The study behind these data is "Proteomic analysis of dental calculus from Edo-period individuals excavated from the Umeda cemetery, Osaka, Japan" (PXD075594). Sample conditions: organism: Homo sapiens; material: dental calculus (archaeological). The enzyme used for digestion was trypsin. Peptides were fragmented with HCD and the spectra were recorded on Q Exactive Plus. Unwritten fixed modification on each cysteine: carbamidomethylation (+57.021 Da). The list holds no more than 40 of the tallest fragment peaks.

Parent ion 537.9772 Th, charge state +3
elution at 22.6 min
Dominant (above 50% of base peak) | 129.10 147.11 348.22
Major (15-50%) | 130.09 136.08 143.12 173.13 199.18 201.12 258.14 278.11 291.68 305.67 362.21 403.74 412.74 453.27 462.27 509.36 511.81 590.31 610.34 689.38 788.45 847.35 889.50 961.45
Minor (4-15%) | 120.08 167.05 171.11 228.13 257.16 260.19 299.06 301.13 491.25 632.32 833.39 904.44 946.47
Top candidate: KRTSHITVVVESQK, very high, 99%
Chemical formula: C69H122N22O22
Theoretical neutral mass: 1610.9104 Da
Explained intensity: 58%
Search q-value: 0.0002
Precursor neutral mass: 1610.910 Da
Order not shown by the fragments: K1-H5, E11-Q13
Peak assignments:
129.10: y1-H2O
130.09: y1-NH3
147.11: y1
173.13: int TV-CO
201.12: int TV
257.16: y2-H2O
258.14: y2-NH3
305.67: b5++
362.21: b6++
403.74: b7-H2O++
412.74: b7++
453.27: b8-H2O++
462.27: b8++
491.25: y4
511.81: b9++
590.31: y5
610.34: b5
689.38: y6
788.45: y7
889.50: y8